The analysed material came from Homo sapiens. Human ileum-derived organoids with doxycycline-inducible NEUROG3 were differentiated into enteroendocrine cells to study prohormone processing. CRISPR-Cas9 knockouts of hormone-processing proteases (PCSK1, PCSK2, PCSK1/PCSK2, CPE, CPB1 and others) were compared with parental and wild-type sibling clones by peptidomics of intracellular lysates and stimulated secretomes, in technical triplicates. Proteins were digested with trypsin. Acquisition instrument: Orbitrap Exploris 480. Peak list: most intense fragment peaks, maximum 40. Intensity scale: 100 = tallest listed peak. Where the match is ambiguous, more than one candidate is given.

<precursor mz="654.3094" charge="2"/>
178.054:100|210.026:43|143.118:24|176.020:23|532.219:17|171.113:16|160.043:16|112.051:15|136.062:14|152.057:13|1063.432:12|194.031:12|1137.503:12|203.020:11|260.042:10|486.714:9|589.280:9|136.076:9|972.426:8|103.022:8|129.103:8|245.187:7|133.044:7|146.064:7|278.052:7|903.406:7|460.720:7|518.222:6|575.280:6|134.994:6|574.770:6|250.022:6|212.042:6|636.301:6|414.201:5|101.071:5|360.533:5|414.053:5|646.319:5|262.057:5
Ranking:
  AVNEKSC(+57.02)NC(+57.02)LL - 65%
Observed mass: 1306.604 Da
Fragment annotation: immonium C(cam) at 133.04, a2 at 143.12, b2 at 171.11, y2 at 245.19, b4 at 414.20, b9^2 at 532.22, b8 at 903.41, b9 at 1063.43, y9 at 1137.50